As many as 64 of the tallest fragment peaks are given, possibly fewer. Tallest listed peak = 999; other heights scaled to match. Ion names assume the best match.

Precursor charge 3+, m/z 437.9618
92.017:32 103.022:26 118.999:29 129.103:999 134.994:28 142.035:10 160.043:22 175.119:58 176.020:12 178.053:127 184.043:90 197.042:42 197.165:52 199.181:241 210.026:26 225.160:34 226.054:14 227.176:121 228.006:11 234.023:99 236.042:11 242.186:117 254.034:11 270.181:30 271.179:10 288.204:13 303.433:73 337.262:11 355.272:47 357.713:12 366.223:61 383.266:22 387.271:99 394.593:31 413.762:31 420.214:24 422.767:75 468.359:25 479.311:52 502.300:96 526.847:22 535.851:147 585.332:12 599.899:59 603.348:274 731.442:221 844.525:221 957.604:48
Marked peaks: 175.12 is y1, 199.18 is int. LI-28, 225.16 is b2-17, 227.18 is int. LI, 242.19 is b2, 271.18 is y2-17, 288.20 is y2, 337.26 is b3-18, 355.27 is b3, 357.71 is y6-17^2+, 366.22 is y6^2+, 387.27 is y3, 413.76 is y7-18^2+, 422.77 is y7^2+, 468.36 is b4, 479.31 is y8^2+, 502.30 is y4, 526.85 is y9-18^2+, 535.85 is y9^2+, 585.33 is y5-18, 599.90 is y10^2+, 603.35 is y5, 731.44 is y6, 844.53 is y7, 957.60 is y8
Sequences that fit:
* LKLIIKTDVIR | 99%
PTMs: none
Elemental formula: C61H114N16O15
Monoisotopic mass: 1310.8650 Da
Precursor mass error: -1.1 ppm
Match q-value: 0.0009
Protein: Uncharacterized protein, isoform A (Dvir\GJ14769, B4MEJ1)
Neutral mass: 1310.864 Da
Order taken from the database: none

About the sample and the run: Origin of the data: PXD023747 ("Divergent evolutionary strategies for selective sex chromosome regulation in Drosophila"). Source organism: Drosophila virilis. Sample details: treatment: FLAG-only control pull-down; extract: anti-FLAG affinity purification, on-bead tryptic digest. The enzyme used for digestion was trypsin. The instrument was Q Exactive HF, and the fragmentation method was HCD.